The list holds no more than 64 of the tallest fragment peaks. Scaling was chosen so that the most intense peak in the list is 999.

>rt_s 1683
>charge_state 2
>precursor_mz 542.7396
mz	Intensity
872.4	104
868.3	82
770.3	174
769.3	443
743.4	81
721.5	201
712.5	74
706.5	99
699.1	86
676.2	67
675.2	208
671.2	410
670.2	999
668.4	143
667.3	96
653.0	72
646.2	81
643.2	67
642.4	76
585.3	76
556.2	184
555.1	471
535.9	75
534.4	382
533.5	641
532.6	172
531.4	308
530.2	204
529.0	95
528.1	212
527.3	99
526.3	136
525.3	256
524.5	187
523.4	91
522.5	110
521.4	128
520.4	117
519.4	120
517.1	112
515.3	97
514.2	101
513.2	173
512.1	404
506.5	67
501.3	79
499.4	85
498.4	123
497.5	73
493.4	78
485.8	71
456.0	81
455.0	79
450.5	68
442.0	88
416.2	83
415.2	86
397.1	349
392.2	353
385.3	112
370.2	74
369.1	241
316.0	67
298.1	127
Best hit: ESVVDYCNR
Match confidence: 0.99
Chemical formula: C44H69N13O17S
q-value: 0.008
Precursor neutral mass: 1083.465 Da
Explained peaks: 392.2 [y3]; 555.1 [y4]; 670.2 [y5]; 769.3 [y6]; 385.3 [y6(2+)]; 868.3 [y7]; 316.0 [b3]; 415.2 [b4]; 530.2 [b5]; 298.1 [b3-18]; 397.1 [b4-18]; 675.2 [b6-18]; 533.5 [parent-18(2+)]; 556.2 [y4 M+1]; 671.2 [y5 M+1]; 770.3 [y6 M+1]

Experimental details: Material from Mus musculus was analysed. Sample details: material: pulmonary artery smooth muscle cells; treatment: hypoxia. The protease here was trypsin. Data acquired on Orbitrap Fusion ETD. Fragment m/z values are accurate only to about 0.5.